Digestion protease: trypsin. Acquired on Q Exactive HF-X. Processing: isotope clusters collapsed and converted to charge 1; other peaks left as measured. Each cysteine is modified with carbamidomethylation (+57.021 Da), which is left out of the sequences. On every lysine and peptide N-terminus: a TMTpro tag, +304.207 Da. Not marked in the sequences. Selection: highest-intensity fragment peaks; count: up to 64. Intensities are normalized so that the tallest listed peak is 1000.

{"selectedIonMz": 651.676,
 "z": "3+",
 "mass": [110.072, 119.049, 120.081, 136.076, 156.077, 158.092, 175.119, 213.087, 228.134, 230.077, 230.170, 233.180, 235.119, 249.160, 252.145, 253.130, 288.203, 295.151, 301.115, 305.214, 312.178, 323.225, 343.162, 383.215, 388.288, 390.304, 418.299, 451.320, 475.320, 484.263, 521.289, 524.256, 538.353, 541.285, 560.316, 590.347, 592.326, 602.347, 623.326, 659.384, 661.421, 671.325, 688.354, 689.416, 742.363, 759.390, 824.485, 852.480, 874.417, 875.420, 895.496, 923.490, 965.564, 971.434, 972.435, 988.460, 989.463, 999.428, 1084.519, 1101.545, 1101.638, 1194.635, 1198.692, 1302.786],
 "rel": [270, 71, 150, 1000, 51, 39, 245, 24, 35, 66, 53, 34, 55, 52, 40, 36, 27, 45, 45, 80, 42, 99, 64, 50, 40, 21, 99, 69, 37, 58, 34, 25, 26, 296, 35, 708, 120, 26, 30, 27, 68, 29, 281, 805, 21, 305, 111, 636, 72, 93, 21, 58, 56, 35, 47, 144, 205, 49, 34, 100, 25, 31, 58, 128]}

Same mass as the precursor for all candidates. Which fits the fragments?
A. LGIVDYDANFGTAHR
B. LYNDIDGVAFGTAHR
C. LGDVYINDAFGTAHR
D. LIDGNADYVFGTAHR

Option C.

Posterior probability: 0.99
Assigned peaks:
- 110.072: immonium H
- 120.081: immonium F
- 136.076: immonium Y
- 158.092: y1-NH3
- 175.119: y1
- 228.134: IN internal
- 230.077: ND internal
- 295.151: y2-NH3
- 301.115: NDA internal
- 305.214: intact tag
- 312.178: y2
- 343.162: IND internal
- 383.215: y3
- 390.304: a1
- 418.299: b1
- 475.320: b2
- 484.263: y4
- 524.256: y5-NH3
- 541.285: y5
- 590.347: b3
- 661.421: a4
- 671.325: y6-NH3
- 688.354: y6
- 689.416: b4
- 742.363: y7-NH3
- 759.390: y7
- 824.485: a5
- 852.480: b5
- 874.417: y8
- 965.564: b6
- 971.434: y9-NH3
- 988.460: y9
- 1084.519: y10-NH3
- 1101.545: y10
- 1194.635: b8